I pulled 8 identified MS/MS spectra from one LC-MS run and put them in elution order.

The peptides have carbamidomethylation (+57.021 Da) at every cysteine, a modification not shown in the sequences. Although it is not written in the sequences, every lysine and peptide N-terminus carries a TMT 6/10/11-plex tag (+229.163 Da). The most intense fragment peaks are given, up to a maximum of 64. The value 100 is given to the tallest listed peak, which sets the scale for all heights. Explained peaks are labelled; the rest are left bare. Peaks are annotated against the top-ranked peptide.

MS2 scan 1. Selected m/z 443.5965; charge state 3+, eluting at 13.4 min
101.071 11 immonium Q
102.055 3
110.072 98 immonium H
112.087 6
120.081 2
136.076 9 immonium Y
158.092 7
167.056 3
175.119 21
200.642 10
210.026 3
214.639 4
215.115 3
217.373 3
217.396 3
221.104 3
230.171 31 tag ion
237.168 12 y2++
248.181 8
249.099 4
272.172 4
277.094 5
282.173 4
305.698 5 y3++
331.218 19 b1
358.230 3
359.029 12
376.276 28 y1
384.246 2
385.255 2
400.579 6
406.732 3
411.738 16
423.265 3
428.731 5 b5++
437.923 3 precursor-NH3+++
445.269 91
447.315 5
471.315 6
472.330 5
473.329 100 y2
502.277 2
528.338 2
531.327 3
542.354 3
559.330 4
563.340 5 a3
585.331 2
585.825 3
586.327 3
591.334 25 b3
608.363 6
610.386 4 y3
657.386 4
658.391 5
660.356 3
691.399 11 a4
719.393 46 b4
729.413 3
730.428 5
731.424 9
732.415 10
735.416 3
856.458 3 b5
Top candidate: TPYQHPK
Match probability: 0.98
Not ruled out: none in contention
PTMs: only the fixed ones | Molecular formula: C56[13C]8H99N13[15N]2O15 | Backbone bonds with an ion: 5 of 6

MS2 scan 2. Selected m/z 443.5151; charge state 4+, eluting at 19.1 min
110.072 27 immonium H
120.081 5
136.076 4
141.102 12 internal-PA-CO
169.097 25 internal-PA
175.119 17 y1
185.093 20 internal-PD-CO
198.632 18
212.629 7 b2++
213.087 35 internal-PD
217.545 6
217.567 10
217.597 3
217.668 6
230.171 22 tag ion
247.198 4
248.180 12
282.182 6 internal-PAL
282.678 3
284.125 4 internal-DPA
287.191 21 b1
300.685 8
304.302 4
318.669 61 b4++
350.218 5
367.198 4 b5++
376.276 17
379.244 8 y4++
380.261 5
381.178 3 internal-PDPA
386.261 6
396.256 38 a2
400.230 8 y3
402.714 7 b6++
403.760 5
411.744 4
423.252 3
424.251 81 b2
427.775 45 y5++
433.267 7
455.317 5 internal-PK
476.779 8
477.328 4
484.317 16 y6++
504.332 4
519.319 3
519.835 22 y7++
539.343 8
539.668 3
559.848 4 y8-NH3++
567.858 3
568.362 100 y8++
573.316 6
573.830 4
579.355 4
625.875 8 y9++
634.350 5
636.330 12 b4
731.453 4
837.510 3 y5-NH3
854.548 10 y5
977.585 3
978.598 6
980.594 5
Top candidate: GHPDPALPKPQR
Match probability: 0.99
Not ruled out: none in contention
PTMs: only the fixed ones | Molecular formula: C74[13C]8H133N21[15N]2O20 | Backbone bonds with an ion: 10 of 11

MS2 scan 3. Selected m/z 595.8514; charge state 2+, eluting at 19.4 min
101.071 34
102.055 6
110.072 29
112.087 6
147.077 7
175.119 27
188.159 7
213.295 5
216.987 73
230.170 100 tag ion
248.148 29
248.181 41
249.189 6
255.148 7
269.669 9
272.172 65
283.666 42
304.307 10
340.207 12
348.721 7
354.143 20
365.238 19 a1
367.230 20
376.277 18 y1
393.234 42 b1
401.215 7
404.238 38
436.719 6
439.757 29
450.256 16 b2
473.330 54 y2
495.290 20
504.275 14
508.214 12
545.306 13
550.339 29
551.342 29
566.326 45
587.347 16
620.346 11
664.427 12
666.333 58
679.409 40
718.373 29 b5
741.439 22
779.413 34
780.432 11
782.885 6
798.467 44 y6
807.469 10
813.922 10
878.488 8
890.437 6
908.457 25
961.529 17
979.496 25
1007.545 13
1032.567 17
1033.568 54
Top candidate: YGPGNPK
Match probability: 0.90
Not ruled out: none in contention
PTMs: only the fixed ones | Molecular formula: C49[13C]8H89N11[15N]2O14 | Backbone bonds with an ion: 4 of 6
Probably mixed in: HQALQAEIAGHEPR/3 at m/z 595.99, with 175.119 -> y1 | 272.172 -> y2 | 401.215 -> y3 | 495.290 -> b2 | 566.326 -> b3 | 666.333 -> y6 | 679.409 -> b4 | 779.413 -> y7 | 807.469 -> b5 | 908.457 -> y8 | 979.496 -> y9 | 1007.545 -> b7

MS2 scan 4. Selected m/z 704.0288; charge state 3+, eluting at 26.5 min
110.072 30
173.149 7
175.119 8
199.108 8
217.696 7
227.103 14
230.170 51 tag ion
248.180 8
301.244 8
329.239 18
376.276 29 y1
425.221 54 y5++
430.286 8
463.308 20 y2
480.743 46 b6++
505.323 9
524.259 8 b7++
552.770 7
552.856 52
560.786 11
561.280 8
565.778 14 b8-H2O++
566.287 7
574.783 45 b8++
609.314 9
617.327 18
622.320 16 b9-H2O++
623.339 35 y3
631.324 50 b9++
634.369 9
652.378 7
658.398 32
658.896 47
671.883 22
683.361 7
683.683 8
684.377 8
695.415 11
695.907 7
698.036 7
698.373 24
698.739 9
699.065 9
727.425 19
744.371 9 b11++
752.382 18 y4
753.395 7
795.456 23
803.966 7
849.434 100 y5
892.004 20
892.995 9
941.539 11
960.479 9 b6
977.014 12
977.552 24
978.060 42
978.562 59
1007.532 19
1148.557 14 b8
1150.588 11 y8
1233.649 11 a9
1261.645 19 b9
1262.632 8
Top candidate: DRCLADSTLPECSK
Match probability: 0.99
Not ruled out: none in contention
PTMs: only the fixed ones | Molecular formula: C81[13C]8H150N22[15N]2O30S2 | Backbone bonds with an ion: 8 of 13

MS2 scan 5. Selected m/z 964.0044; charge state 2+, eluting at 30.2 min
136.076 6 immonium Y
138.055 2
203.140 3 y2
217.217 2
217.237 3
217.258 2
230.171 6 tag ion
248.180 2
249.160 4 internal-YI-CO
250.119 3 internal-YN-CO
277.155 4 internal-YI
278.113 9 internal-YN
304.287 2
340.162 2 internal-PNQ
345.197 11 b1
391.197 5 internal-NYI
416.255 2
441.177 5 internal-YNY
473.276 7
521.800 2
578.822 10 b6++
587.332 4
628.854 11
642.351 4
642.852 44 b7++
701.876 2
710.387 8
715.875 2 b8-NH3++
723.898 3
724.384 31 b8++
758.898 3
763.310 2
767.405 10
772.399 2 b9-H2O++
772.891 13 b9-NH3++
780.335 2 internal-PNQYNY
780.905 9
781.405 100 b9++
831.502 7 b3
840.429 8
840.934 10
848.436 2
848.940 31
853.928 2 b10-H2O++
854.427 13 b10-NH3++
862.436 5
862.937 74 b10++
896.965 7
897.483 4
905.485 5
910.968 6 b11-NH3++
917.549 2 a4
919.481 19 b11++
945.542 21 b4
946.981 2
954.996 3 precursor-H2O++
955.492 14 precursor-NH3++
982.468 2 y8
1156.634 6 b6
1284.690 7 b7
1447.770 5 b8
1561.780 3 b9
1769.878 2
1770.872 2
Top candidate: DKENPNQYNYIA
Match probability: 0.99
Not ruled out: none in contention
PTMs: only the fixed ones | Molecular formula: C80[13C]8H133N19[15N]2O27 | Backbone bonds with an ion: 9 of 11

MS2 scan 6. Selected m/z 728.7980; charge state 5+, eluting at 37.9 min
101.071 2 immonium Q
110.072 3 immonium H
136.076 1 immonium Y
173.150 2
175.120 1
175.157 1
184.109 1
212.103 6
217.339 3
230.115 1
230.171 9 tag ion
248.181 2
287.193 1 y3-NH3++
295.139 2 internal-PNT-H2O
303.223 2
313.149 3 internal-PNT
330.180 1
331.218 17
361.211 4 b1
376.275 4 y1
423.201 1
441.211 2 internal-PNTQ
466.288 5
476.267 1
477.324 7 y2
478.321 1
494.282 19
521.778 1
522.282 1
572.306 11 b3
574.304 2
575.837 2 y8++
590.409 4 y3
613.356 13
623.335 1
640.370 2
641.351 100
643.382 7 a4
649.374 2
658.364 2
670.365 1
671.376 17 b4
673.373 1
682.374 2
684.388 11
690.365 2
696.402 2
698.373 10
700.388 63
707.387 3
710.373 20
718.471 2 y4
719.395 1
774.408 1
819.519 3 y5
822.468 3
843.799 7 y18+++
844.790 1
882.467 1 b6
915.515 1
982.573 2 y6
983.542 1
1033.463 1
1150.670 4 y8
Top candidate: MPNVPNTQPAIM(+15.99)KPTEEHPAYTQITK
Match probability: 0.90
Not ruled out: none in contention
PTMs: oxidation on M12 | Molecular formula: C153[13C]12H266N37[15N]3O47S2 | Backbone bonds with an ion: 12 of 25

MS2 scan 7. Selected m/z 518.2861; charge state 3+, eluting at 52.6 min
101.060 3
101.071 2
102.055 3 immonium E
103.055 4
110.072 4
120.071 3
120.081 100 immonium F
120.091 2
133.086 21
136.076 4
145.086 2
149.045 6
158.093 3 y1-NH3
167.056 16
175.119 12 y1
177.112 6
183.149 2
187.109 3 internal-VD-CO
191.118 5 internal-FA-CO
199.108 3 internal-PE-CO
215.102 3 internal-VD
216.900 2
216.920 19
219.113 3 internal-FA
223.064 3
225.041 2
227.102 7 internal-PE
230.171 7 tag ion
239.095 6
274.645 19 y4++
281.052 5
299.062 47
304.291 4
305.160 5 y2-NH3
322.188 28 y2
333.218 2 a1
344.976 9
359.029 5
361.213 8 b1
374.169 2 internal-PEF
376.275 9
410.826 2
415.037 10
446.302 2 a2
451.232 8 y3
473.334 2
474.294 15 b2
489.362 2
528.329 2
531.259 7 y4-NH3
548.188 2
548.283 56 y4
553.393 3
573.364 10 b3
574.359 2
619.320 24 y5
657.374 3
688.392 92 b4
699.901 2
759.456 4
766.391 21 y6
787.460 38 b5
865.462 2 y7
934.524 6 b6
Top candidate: MLVDVFAPEFR
Match probability: 0.99
Not ruled out: none in contention
PTMs: only the fixed ones | Molecular formula: C70[13C]4H114N15[15N]O18S | Backbone bonds with an ion: 10 of 10

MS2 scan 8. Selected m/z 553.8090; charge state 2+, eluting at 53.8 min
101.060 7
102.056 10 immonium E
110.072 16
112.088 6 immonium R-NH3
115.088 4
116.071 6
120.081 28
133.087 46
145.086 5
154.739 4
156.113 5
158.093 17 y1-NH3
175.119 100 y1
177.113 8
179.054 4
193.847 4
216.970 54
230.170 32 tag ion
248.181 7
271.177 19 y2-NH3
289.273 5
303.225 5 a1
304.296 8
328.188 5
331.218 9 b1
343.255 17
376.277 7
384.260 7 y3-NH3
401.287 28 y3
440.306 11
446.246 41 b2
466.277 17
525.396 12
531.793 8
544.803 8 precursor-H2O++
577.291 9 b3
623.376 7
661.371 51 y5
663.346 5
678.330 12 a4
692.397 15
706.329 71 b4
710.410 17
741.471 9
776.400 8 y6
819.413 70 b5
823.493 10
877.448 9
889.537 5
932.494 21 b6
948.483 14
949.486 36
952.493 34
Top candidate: TDMELLR
Match probability: 0.99
Not ruled out: none in contention
PTMs: only the fixed ones | Molecular formula: C44[13C]4H84N11[15N]O15S | Backbone bonds with an ion: 6 of 6

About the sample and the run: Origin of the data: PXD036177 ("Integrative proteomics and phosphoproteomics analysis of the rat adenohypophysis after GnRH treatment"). Source organism: Rattus norvegicus. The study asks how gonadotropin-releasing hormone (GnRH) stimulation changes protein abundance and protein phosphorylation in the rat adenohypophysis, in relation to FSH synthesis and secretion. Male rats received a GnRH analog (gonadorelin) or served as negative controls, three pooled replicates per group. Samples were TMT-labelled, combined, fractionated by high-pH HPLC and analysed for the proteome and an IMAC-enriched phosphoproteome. Sample conditions: material: adenohypophysis; multiplexed conditions: negative control and GnRH (gonadorelin) treated. Digestion was done with trypsin. Instrument used: Q Exactive HF. Fragmentation used: HCD.